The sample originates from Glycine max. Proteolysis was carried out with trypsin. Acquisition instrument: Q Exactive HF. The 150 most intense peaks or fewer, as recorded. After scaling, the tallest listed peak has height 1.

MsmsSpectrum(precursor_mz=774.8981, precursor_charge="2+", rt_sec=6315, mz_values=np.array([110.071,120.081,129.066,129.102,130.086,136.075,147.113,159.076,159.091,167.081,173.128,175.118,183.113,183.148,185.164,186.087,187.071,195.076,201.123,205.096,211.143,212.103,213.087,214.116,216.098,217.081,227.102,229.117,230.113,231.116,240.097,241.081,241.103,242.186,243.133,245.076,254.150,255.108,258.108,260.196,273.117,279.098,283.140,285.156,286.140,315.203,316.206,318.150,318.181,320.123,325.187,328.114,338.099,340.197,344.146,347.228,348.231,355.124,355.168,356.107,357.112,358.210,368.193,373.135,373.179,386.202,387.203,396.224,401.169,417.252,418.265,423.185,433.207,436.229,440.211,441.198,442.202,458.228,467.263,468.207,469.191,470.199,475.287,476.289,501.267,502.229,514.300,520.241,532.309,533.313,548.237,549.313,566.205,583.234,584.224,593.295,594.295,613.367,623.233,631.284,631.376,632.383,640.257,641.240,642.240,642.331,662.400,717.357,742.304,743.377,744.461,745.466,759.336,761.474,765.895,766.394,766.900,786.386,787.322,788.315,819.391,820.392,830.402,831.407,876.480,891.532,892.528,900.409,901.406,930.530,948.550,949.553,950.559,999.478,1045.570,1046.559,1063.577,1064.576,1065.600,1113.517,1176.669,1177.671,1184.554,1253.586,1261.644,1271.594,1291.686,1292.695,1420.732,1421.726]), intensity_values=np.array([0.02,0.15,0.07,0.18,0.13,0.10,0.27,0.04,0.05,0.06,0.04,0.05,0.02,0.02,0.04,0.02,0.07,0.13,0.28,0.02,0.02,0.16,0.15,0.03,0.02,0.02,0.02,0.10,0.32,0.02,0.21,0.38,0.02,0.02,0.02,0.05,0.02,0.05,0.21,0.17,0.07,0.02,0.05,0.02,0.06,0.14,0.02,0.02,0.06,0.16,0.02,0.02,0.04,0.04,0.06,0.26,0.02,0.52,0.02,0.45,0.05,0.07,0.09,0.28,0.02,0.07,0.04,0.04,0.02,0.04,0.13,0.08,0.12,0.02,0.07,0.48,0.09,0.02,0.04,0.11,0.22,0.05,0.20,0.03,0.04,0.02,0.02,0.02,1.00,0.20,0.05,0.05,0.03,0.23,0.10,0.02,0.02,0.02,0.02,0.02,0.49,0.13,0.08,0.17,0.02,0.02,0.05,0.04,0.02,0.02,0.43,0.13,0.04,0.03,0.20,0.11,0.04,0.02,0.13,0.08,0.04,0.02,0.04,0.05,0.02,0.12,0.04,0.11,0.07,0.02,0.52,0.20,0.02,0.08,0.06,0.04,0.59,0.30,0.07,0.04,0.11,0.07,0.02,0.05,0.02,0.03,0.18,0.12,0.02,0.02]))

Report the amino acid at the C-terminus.
Lysine, symbol K.

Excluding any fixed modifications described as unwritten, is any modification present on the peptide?
The answer is no.

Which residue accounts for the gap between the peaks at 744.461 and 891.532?
The difference is 147.071, which corresponds to phenylalanine (F), residue mass 147.068.

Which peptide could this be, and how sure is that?
QEDIDGFLVGGASLK (firm)

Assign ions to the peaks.
imm(F) at 120.08 | int GA at 129.07 | y1-H2O at 129.10 | y1-NH3 at 130.09 | y1 at 147.11 | int AS at 159.08 | int SL-CO at 173.13 | int SL-H2O at 183.11 | int GGA at 186.09 | int SL at 201.12 | int GF at 205.10 | int GAS at 216.10 | int ED-CO at 217.08 | int DI at 229.12 | a2 at 230.11 | a2 isotope at 231.12 | b2-H2O at 240.10 | b2-NH3 at 241.08 | b2-H2O isotope at 241.10 | y2-H2O at 242.19 | int ED at 245.08 | b2 at 258.11 | y2 at 260.20 | int GGAS at 273.12 | int VGGA at 285.16 | int IDG at 286.14 | int GFL at 318.18 | int DGF at 320.12 | int DID at 344.15 | y3 at 347.23 | y3 isotope at 348.23 | b3-H2O at 355.12 | b3-NH3 at 356.11 | b3-NH3 isotope at 357.11 | b3 at 373.14 | int DIDG at 401.17 | int GFLV at 417.25 | y4 at 418.27 | int IDGF at 433.21 | b4-H2O at 468.21 | b4-NH3 at 469.19 | b4-NH3 isotope at 470.20 | y5 at 475.29 | y5 isotope at 476.29 | y6-H2O at 514.30 | y6 at 532.31 | y6 isotope at 533.31 | b5-H2O at 583.23 | b5-NH3 at 584.22 | y7-H2O at 613.37 | y7 at 631.38 | y7 isotope at 632.38 | b6-H2O at 640.26 | b6-NH3 at 641.24 | b6-NH3 isotope at 642.24 | y8 at 744.46 | y8 isotope at 745.47 | p-H2O²⁺ at 765.90 | p-H2O²⁺ isotope at 766.39 | p-H2O²⁺ 2nd isotope at 766.90 | b7-H2O at 787.32 | b7-NH3 at 788.32 | y9 at 891.53 | y9 isotope at 892.53 | b8-H2O at 900.41 | b8-H2O isotope at 901.41 | y10 at 948.55 | y10 isotope at 949.55 | y10 2nd isotope at 950.56 | b9-H2O at 999.48 | y11-H2O at 1045.57 | y11-NH3 at 1046.56 | y11 at 1063.58 | y11 isotope at 1064.58 | b11-H2O at 1113.52 | y12 at 1176.67 | y12 isotope at 1177.67 | b12-H2O at 1184.55 | b13-H2O at 1271.59 | y13 at 1291.69 | y13 isotope at 1292.70 | y14 at 1420.73 | y14 isotope at 1421.73
Another precursor seems to contribute: M(ox)GINPIMMSAGELESGNAGEPAK (3+), giving y3 at 315.20 | b3 at 318.15 | y5 at 501.27 | b6 at 642.33 | y9 at 830.40